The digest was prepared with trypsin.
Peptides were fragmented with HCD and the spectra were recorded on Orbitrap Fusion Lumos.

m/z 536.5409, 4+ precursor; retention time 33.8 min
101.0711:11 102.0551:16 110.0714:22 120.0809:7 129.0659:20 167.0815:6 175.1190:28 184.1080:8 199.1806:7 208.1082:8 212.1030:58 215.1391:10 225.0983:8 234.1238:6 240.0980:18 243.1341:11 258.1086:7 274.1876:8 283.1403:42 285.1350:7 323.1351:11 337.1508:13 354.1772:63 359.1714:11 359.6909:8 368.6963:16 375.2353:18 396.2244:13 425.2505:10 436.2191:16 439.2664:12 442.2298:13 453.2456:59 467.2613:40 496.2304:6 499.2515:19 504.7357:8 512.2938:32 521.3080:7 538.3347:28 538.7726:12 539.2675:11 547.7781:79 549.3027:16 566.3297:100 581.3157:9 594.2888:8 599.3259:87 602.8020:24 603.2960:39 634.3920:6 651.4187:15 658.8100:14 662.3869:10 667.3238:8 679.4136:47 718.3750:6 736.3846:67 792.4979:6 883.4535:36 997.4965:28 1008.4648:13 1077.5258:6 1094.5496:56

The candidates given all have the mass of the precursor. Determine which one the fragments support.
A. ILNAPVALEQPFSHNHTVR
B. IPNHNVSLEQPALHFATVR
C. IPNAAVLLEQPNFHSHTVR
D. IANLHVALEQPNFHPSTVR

Answer: C (IPNAAVLLEQPNFHSHTVR). Matched b and y ions: 10 for A, 3 for B, 18 for C and 4 for D.

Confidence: 99%
Marked peaks: 101.0711 = immonium Q | 102.0551 = immonium E | 110.0714 = immonium H | 120.0809 = immonium F | 175.1190 = y1 | 184.1080 = int PN-CO | 212.1030 = int PN | 215.1391 = int LE-CO | 225.0983 = int HS | 240.0980 = int EQ-H2O | 243.1341 = int LE | 258.1086 = int EQ | 274.1876 = y2 | 283.1403 = int PNA | 285.1350 = int FH | 354.1772 = int PNAA | 359.1714 = int PNF | 359.6909 = y6-H2O++ | 368.6963 = y6++ | 375.2353 = y3 | 396.2244 = b4 | 439.2664 = a5 | 442.2298 = y7++ | 453.2456 = int PNAAV | 467.2613 = b5 | 496.2304 = int PNFH | 499.2515 = y8++ | 512.2938 = y4 | 538.3347 = a6 | 538.7726 = y9-H2O++ | 539.2675 = y9-NH3++ | 547.7781 = y9++ | 549.3027 = b6-NH3 | 566.3297 = b6 | 581.3157 = y5-H2O | 599.3259 = y5 | 602.8020 = y10-H2O++ | 603.2960 = y10-NH3++ | 651.4187 = a7 | 662.3869 = b7-NH3 | 667.3238 = y11-H2O++ | 679.4136 = b7 | 718.3750 = y6-H2O | 736.3846 = y6 | 792.4979 = b8 | 883.4535 = y7 | 997.4965 = y8 | 1077.5258 = y9-NH3 | 1094.5496 = y9